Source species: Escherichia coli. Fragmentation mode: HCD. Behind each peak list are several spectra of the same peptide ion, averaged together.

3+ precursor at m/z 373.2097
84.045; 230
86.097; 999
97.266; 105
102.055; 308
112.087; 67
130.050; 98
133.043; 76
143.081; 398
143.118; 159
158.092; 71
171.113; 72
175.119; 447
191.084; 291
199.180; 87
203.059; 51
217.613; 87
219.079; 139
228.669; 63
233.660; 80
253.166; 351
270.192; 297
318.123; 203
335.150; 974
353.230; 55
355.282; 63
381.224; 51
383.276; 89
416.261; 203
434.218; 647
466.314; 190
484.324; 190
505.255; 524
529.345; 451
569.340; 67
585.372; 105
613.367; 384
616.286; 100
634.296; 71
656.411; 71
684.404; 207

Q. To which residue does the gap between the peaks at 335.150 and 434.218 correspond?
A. A gap of 99.068 fits valine (V), residue mass 99.068.

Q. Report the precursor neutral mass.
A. 1116.607 Da, the result of (m/z minus 1.00728) times 3.

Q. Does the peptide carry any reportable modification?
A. Yes, it carries carbamidomethylation on C8.

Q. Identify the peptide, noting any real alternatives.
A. LRITEAVC[Carbamidomethyl]R, 99%

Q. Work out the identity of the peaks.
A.
immonium E-H2O: 84.05
immonium L/I: 86.10
immonium E: 102.06
immonium R-NH3: 112.09
immonium C(cam): 133.04
int AV-CO: 143.12
y(1)-NH3: 158.09
int AV: 171.11
y(1): 175.12
y(3)^2: 217.61
b(4)-H2O^2: 233.66
b(2)-NH3: 253.17
b(2): 270.19
y(2)-NH3: 318.12
y(2): 335.15
a(3): 355.28
b(3): 383.28
y(3): 434.22
b(4)-H2O: 466.31
b(4): 484.32
y(4): 505.26
a(5): 585.37
b(5): 613.37
y(5)-H2O: 616.29
y(5): 634.30
a(6): 656.41
b(6): 684.40